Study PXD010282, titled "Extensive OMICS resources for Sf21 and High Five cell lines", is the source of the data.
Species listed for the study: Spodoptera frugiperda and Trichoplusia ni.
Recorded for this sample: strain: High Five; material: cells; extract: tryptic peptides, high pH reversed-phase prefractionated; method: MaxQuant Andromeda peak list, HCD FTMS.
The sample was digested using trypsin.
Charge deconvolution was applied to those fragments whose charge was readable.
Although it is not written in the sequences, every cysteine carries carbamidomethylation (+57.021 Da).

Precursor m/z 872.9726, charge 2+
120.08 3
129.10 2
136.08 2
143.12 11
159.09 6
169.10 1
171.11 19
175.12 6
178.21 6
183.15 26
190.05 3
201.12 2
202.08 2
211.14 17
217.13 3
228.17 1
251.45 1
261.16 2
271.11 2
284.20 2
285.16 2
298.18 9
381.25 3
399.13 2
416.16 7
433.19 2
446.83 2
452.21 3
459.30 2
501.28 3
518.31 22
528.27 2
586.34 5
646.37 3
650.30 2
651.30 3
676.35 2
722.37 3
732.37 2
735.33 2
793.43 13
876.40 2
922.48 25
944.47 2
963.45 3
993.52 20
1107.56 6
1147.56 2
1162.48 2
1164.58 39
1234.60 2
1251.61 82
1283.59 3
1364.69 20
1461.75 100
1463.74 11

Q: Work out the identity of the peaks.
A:
| m/z | ion |
|---|---|
| 1461.75 | y13 |
| 1251.61 | y11 |
| 1164.58 | y10 |
| 183.15 | internal-LP-CO |
| 922.48 | y7 |
| 518.31 | y4 |
| 1364.69 | y12 |
| 993.52 | y8 |
| 171.11 | b2 |
| 211.14 | internal-LP |
| 793.43 | y6 |
| 143.12 | a2 |
| 298.18 | internal-PLS |
| 175.12 | y1 |
| 1107.56 | y9 |
| 381.25 | b4 |
| 501.28 | y4-NH3 |
| 646.37 | y5 |
| 120.08 | imm F |
| 722.37 | y13-H2O^2 |
| 1147.56 | y10-NH3 |
| 201.12 | internal-LS |
| 284.20 | b3 |

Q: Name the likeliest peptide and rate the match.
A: AVLPLSGNAEFQPFVR
P(correct): 0.99

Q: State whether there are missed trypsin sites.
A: It has none.

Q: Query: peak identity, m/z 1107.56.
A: You are looking at y9 at m/z 1107.56, which corresponds to the last 9 residues (NAEFQPFVR), charge 1+.

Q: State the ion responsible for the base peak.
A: The ion y13 gives the peak at m/z 1461.75; it corresponds to the last 13 residues (PLSGNAEFQPFVR), charge 1+.

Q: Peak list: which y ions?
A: y1, y4, y5, y6, y7, y8, y9, y10, y11, y12 and y13.